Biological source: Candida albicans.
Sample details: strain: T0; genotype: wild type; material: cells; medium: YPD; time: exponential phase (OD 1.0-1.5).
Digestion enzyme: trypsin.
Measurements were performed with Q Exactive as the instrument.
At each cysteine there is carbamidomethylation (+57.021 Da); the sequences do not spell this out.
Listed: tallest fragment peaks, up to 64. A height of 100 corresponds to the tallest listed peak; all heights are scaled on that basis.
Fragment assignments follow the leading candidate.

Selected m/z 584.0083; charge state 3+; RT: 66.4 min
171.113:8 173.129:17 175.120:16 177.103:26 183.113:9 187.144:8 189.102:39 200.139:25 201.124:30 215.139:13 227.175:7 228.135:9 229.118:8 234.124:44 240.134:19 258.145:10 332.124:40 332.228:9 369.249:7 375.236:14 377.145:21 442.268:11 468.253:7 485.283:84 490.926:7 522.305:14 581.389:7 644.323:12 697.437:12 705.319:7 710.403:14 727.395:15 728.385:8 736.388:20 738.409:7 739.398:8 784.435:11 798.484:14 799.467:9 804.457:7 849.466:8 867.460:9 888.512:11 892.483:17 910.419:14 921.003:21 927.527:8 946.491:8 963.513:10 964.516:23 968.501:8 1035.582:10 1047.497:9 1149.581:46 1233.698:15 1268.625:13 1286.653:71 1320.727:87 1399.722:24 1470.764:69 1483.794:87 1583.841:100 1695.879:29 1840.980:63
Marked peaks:
175.120 → y1+ +R
485.283 → y4+ +PNV
697.437 → y6+ +LV
798.484 → y7+ +T
927.527 → y8+ +E
710.403 → b6+
468.253 → y4-NH3+
1035.582 → b9-H2O+
Sequence: LKEPELLETLVPNVR, good
Modifications: none
Monoisotopic mass: 1749.0036 Da
Precursor mass error: -0.3 ppm
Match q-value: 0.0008
From protein: Coatomer subunit beta (SEC26, Q5A6M6)
Position in protein: 124-138
Neutral mass: 1749.003 Da
Order taken from the database: L1-L6, L10-V11, P12-V14